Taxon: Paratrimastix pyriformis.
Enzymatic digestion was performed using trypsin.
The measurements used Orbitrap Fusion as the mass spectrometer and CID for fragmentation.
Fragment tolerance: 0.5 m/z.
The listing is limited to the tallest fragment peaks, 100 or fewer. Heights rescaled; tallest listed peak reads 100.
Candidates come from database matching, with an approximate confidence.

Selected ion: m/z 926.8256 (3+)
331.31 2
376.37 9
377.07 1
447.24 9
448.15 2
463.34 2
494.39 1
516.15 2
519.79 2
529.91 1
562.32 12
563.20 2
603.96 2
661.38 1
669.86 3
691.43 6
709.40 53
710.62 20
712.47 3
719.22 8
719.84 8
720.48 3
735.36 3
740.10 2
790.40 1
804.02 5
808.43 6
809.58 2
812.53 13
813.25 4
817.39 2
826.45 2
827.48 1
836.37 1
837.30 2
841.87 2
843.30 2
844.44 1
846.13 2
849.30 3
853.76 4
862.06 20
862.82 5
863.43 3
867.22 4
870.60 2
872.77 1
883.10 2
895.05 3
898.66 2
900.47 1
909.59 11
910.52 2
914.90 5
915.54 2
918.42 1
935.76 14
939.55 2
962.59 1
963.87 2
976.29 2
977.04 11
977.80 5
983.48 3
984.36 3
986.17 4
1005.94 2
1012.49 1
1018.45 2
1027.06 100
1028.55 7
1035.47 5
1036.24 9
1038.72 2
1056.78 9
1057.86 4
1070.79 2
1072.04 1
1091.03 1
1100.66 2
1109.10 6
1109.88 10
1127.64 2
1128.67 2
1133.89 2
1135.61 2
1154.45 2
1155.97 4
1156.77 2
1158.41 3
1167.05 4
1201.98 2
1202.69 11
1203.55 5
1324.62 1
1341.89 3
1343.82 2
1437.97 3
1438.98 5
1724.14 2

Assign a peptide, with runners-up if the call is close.
(+229.16)-TYQLTM(+15.99)SGPNVWVFTVFDAK(+229.16), 99%

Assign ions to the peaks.
y1 376.37
y2 447.24
y2 13C 448.15
y3 562.32
y3 13C 563.20
b10^2 669.86
y4-H2O 691.43
y4 709.40
b11^2 719.84
b4 735.36
y5 808.43
y5 13C 809.58
b12^2 812.53
y13-H2O^2 846.13
b13^2 862.06
y6 909.59
y6 13C 910.52
b14^2 935.76
b15-H2O^2 977.04
b6 983.48
b15^2 986.17
b16^2 1035.47
y7 1056.78
y7 13C 1057.86
b17^2 1109.10
y9 1341.89

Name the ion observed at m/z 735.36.
The peak at m/z 735.36 is the ion b4, which here means the first 4 residues (TYQL), charge 1+.

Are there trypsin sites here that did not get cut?
No missed sites.